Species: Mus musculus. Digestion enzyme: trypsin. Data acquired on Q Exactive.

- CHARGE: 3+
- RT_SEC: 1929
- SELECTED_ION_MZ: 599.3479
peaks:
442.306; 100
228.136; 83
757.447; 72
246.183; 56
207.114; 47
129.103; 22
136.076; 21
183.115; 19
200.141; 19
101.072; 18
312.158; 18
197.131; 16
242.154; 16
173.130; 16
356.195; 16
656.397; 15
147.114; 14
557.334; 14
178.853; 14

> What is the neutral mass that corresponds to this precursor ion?
The m/z less the proton mass (1.00728), all multiplied by 3, is 1795.022 Da.

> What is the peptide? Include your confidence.
  LNLQNKQSLTVDPVVK - 99%

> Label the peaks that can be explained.
  101.072 Imm-Q
  129.103 y_1-H2O
  147.114 y_1
  173.130 y_3^2
  197.131 int. PV
  200.141 a_2
  228.136 b_2
  242.154 int. LQ
  246.183 y_2
  312.158 int. VDP
  356.195 int. NLQ
  442.306 y_4
  557.334 y_5
  656.397 y_6
  757.447 y_7

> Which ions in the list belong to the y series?
y1, y2, y3, y4, y5, y6 and y7.